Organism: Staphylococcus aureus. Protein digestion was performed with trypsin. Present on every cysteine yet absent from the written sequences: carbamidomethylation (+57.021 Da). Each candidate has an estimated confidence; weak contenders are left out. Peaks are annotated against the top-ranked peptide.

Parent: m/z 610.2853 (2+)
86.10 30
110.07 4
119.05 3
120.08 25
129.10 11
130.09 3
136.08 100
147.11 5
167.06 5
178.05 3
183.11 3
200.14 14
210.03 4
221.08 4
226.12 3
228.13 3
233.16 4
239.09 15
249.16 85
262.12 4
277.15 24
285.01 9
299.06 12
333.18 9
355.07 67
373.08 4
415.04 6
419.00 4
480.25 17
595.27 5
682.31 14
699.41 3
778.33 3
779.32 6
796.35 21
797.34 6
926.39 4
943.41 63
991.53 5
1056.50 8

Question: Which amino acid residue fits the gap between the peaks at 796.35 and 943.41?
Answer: The peaks are 147.06 apart, matching phenylalanine (F) with residue mass 147.07.

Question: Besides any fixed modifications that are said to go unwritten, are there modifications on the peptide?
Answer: No, none.

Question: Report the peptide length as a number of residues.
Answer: 10 residues long.

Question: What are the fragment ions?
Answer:
mz,ion
86.10,Imm-L/I
120.08,Imm-F
129.10,y1-H2O
130.09,y1-NH3
136.08,Imm-Y
147.11,y1
249.16,a2
262.12,internal FN
277.15,b2
333.18,y3
480.25,y4
595.27,y5
682.31,y6
778.33,y7-H2O
779.32,y7-NH3
796.35,y7
943.41,y8
1056.50,y9

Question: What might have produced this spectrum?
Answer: YLFNSDFGEK (confidence 99%)